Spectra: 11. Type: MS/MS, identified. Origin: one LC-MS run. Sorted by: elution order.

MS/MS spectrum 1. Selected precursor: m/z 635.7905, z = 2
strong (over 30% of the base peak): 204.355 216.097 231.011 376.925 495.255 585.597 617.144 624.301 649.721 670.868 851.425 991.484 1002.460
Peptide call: TNGM(+15.99)NLEGYGAK (0.90)
PTMs: oxidation on M4 | Mass error: +0.4 ppm | Protein's organism: Chlorobaculum tepidum | Termini: one end was not made by the enzyme
Ions assigned:
b2: 216.097
y5: 495.255
y6: 624.301
y8: 851.425
y10-CH4SO: 991.484

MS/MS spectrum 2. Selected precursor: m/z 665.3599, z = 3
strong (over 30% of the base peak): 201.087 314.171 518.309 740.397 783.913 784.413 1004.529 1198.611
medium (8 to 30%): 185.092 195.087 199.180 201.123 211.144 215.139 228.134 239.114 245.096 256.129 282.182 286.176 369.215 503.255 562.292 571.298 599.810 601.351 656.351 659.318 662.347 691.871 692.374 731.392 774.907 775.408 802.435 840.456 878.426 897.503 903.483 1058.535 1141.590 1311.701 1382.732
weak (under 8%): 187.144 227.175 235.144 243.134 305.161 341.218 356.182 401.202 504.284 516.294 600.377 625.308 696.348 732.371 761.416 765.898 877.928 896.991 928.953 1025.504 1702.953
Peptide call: AEIISPALGHTTHFPVFR picked at isotope +1 (0.99)
PTMs: none | Protein's organism: Chlorobaculum tepidum
Ions assigned:
internal-SP: 185.092
internal-GH: 195.087
internal-II-CO: 199.180
b2: 201.087
internal-IS: 201.123
internal-EI-CO: 215.139
internal-II: 227.175
internal-HT: 239.114
internal-EI: 243.134
internal-SPA: 256.129
internal-PAL: 282.182
a3: 286.176
y2-NH3: 305.161
b3: 314.171
internal-ISPA: 369.215
y4: 518.309
y9-H2O(2+): 562.292
y9(2+): 571.298
y10(2+): 599.810
y11(2+): 656.351
y12(2+): 691.871
y12(2+) 13C: 692.374
y13-H2O(2+): 731.392
y13(2+): 740.397
y14-H2O(2+): 774.907
y14-H2O(2+) 13C: 775.408
y14(2+): 783.913
y14(2+) 13C: 784.413
y6: 802.435
y15(2+): 840.456
y16(2+): 896.991
y7: 903.483
y8: 1004.529
y9: 1141.590
y10: 1198.611
y11: 1311.701
y12: 1382.732

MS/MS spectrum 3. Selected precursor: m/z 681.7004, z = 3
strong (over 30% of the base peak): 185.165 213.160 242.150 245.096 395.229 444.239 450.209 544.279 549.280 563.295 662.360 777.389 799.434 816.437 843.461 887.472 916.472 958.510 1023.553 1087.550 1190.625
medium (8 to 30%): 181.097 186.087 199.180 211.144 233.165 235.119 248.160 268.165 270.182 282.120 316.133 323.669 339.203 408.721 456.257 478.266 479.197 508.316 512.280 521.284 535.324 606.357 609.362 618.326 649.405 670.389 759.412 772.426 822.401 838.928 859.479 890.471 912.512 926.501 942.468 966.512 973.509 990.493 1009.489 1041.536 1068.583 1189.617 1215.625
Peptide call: IVGVGQGDKGEIIDVIGW(+31.99)R (0.85); else something unlisted (0.15)
PTMs: dioxidation on W18 | Mass error: -0.1 ppm | Protein's organism: Chlorobaculum tepidum
Ions assigned:
a2: 185.165
b2: 213.160
b3: 270.182
y3: 450.209
b10(2+): 456.257
y4: 563.295
y5: 662.360
y6: 777.389
y7: 890.471
y10: 1189.617

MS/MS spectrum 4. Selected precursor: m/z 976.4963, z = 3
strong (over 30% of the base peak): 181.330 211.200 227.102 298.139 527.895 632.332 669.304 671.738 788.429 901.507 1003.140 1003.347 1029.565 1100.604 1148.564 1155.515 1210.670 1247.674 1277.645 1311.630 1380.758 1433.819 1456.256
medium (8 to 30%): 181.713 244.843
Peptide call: LGATLHESPNAGYPEAAFAGALGVTLGGER picked at isotope +1 (0.90)
PTMs: none | Protein's organism: Chlorobaculum tepidum
Ions assigned:
internal-PE: 227.102
internal-PEA: 298.139
y6: 632.332
y8: 788.429
y9: 901.507
y11: 1029.565
y12: 1100.604
b12: 1148.564
y13: 1247.674
b13: 1311.630

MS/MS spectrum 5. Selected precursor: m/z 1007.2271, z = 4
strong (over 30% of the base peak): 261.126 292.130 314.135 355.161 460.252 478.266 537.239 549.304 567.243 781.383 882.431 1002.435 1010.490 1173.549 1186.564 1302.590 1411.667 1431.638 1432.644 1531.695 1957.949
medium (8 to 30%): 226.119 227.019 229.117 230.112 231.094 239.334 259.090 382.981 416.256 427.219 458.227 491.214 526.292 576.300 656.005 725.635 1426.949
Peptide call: M(+15.99)LDVNFHEAITQIDAPGAEPDTIVEEYQTGYTLGDR picked at isotope +1 (0.90)
PTMs: oxidation on M1 | Protein's organism: Chlorobaculum tepidum
Ions assigned:
internal-APG: 226.119
b2: 261.126
internal-PDT: 314.135
internal-PGAE: 355.161
internal-PDTI: 427.219
internal-TQID: 458.227
y4: 460.252
b9(2+): 537.239
internal-PGAEPD: 567.243
y7: 781.383
y8: 882.431
b8: 1002.435
y9: 1010.490
y10: 1173.549
b10: 1186.564
y11: 1302.590
y12: 1431.638
y12 13C: 1432.644

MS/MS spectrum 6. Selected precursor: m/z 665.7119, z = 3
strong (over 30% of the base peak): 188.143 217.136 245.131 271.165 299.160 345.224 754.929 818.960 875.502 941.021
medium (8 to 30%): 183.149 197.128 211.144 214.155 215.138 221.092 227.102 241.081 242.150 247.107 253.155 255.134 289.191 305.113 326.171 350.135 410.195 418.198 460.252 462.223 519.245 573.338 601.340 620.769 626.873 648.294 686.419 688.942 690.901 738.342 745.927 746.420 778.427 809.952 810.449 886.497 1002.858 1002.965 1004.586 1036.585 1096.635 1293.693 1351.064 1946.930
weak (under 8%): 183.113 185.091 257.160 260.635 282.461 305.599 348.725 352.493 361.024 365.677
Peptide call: LMIQQQRPIAEILDAVR picked at isotope +1 (0.99)
PTMs: none | Protein's organism: Chlorobaculum tepidum
Ions assigned:
internal-PI-CO: 183.149
internal-PI: 211.144
internal-IQ-CO: 214.155
a2: 217.136
internal-IQ: 242.150
b2: 245.131
y2-NH3: 257.160
y3: 345.224
y4: 460.252
y5: 573.338
y11(2+): 626.873
y6: 686.419
y12(2+): 690.901
y13-H2O(2+): 745.927
y13-NH3(2+): 746.420
y13(2+): 754.929
y14-H2O(2+): 809.952
y14-NH3(2+): 810.449
y14(2+): 818.960
y15(2+): 875.502
y8: 886.497
y16(2+): 941.021
y10: 1096.635

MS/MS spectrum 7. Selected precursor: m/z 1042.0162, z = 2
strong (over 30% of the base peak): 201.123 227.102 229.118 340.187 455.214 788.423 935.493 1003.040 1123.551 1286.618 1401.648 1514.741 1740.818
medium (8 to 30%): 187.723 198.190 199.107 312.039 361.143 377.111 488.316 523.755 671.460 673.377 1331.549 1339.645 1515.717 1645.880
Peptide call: EVLPELDYGMFGENLVTR picked at isotope +1 (0.99)
PTMs: none | Protein's organism: Chlorobaculum tepidum
Ions assigned:
internal-PE-CO: 199.107
a2: 201.123
internal-PE: 227.102
b2: 229.118
internal-LPE: 340.187
internal-PELD: 455.214
y4: 488.316
y7: 788.423
y8: 935.493
y10: 1123.551
y11: 1286.618
y12: 1401.648
y13: 1514.741
y15: 1740.818

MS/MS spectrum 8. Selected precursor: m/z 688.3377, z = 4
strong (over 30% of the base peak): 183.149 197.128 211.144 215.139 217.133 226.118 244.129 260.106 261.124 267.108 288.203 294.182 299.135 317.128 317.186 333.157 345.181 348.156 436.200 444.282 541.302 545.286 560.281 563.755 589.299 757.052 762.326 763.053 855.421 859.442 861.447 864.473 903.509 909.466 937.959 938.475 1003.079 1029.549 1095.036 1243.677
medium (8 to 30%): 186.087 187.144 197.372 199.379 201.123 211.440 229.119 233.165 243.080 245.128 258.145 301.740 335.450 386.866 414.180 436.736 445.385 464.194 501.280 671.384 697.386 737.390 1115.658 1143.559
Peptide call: MQGFPGSGISDDDAKTIGIWLHEKF picked at isotope +1 (0.90)
PTMs: none | Protein's organism: Chlorobaculum tepidum
Ions assigned:
b2-NH3: 243.080
internal-SGI: 258.145
b2: 260.106
y2: 294.182
internal-PGSG: 299.135
b3: 317.128
internal-QGF: 333.157
a4: 436.200
b4: 464.194
y4: 560.281
b8: 762.326
y6: 859.442
y16(2+): 937.959
y8: 1029.549
y20(2+): 1095.036
y21(2+): 1143.559
y10: 1243.677

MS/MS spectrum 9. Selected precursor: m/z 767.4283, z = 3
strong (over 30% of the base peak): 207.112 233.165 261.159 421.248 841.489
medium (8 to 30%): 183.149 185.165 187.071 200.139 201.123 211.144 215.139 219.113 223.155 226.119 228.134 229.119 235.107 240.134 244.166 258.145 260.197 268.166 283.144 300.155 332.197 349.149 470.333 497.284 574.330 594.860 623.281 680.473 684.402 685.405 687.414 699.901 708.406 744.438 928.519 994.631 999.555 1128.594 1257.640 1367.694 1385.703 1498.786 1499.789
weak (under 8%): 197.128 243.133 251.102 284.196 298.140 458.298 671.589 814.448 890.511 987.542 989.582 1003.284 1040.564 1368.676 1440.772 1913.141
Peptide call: LFAVLEKIQEEASPGLNATIR picked at isotope +1 (0.99)
PTMs: none | Protein's organism: Chlorobaculum tepidum
Ions assigned:
internal-TI-H2O: 197.128
internal-LN-CO: 200.139
internal-TI: 215.139
internal-FA: 219.113
internal-LN: 228.134
a2: 233.165
internal-EK-H2O: 240.134
internal-LE: 243.133
internal-EK: 258.145
b2: 261.159
internal-PGL: 268.166
internal-AVL: 284.196
b3: 332.197
y8(2+): 421.248
y5: 574.330
y6: 687.414
y7: 744.438
y8: 841.489
y9: 928.519
y10: 999.555
y11: 1128.594
y12: 1257.640
y13-H2O: 1367.694
y13-NH3: 1368.676
y13: 1385.703
b13-H2O: 1440.772
y14: 1498.786
y14 13C: 1499.789

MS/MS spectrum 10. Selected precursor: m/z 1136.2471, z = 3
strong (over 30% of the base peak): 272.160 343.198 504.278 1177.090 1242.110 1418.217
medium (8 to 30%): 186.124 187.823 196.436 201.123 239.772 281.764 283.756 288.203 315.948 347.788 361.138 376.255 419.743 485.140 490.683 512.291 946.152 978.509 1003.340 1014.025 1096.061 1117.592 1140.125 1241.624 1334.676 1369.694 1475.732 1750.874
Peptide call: SLAAIDPAGKEYYAANAAALDRELQALDSEIR picked at isotope +1 (0.90)
PTMs: none | Protein's organism: Chlorobaculum tepidum
Ions assigned:
internal-GK: 186.124
b2: 201.123
b3: 272.160
y2: 288.203
b4: 343.198
y4: 504.278
y18(2+): 978.509
y19(2+): 1014.025
y21(2+): 1177.090
y22(2+): 1241.624
y25(2+): 1369.694
y26(2+): 1418.217
y27(2+): 1475.732

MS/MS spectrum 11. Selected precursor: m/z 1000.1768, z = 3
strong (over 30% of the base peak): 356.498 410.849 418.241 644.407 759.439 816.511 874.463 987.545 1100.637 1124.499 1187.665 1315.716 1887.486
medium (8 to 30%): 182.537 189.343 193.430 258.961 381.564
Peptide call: VFRENYEADTTSVAVQSIIDDILSGVR picked at isotope +1 (0.90)
PTMs: none | Protein's organism: Chlorobaculum tepidum
Ions assigned:
y4: 418.241
y6: 644.407
y7: 759.439
y8: 874.463
y9: 987.545
y10: 1100.637
b9: 1124.499
y11: 1187.665
y12: 1315.716

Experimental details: This one is from Chlorobaculum tepidum TLS. Sample conditions: material: whole cell lysate; time: 40 hours post incubation. Proteolysis: trypsin. Peptide fragmentation: HCD.